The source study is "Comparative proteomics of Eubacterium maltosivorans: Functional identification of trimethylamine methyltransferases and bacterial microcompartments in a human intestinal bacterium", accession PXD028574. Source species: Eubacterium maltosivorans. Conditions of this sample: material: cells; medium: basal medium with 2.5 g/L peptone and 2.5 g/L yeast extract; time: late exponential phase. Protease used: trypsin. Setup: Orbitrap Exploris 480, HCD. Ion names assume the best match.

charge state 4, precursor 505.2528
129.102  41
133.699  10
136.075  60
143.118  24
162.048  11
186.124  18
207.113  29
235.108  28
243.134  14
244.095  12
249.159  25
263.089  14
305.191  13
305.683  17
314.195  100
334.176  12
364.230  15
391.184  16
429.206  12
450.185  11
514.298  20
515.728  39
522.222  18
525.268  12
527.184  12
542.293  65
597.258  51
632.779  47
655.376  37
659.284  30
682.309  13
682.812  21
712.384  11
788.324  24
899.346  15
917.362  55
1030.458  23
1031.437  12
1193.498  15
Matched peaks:
| m/z | ion |
|---|---|
| 263.089 | y2 |
| 391.184 | y3 |
| 522.222 | y4 |
| 659.284 | y5 |
| 788.324 | y6 |
| 917.362 | y7 |
| 1030.458 | y8 |
| 515.728 | y8²⁺ |
| 1193.498 | y9 |
| 597.258 | y9²⁺ |
| 632.779 | y10²⁺ |
| 682.309 | y11²⁺ |
| 542.293 | b5 |
| 655.376 | b6 |
| 899.346 | y7-H2O |
| 450.185 | y7-H2O²⁺ |
| 525.268 | b5-NH3 |
| 143.118 | a2 |
| 514.298 | a5 |
| 186.124 | int GK |
| 207.113 | int AY-CO |
| 235.108 | int AY |
| 243.134 | int EI |
| 244.095 | int NE |
| 334.176 | int VAY |
| 429.206 | int GKNE |
| 136.075 | imm(Y) |
| 682.812 | y11²⁺ 13C |
Sequence: IGKNEIVAYIEEHMKDE 99%
PTMs: none
Calculated mass: 2016.9826 Da
Error: -0.3 ppm
Matched intensity: 73%
Cleavages seen: 11 of 16
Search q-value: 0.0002
Taxon: Eubacterium maltosivorans
Order not shown by the fragments: I1-E5, D16-E17